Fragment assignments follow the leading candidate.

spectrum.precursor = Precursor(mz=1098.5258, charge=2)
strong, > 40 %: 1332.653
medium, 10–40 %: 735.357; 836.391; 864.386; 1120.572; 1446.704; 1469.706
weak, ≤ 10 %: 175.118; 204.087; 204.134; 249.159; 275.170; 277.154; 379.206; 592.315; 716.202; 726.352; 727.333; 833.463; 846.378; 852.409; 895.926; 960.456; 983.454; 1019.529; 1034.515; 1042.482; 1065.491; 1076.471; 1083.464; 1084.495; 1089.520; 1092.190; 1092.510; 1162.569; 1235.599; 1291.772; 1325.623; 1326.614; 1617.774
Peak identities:
175.118 y1
379.206 y3
592.315 y5
833.463 y7
1019.529 y9
1120.572 y10
1235.599 y11
1332.653 y12
1469.706 y13
735.357 y13++
852.409 y15++
895.926 y16++
960.456 y17++
277.154 b2
727.333 b6
864.386 b7
1076.471 b9
726.352 y13-H2O++
846.378 b7-H2O
249.159 a2
836.391 a7
1089.520 prec-H2O++
ID: LYESSFHPDTGELQNVFGR [high, 99%]
Molecular formula: C98H142N26O32 | Calculated monoisotopic mass: 2195.0283 Da | Precursor mass error: +4.0 ppm | Share of listed intensity explained: 77% | Cleavages seen: 12 of 18 | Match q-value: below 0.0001 | Protein match: Sidoreflexin (100113883, A0A7M7HAM0) | Species: Nasonia vitripennis

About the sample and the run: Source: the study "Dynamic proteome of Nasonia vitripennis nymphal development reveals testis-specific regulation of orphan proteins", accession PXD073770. Organism of origin: Nasonia vitripennis. Digested with trypsin. The data come from Q Exactive HF.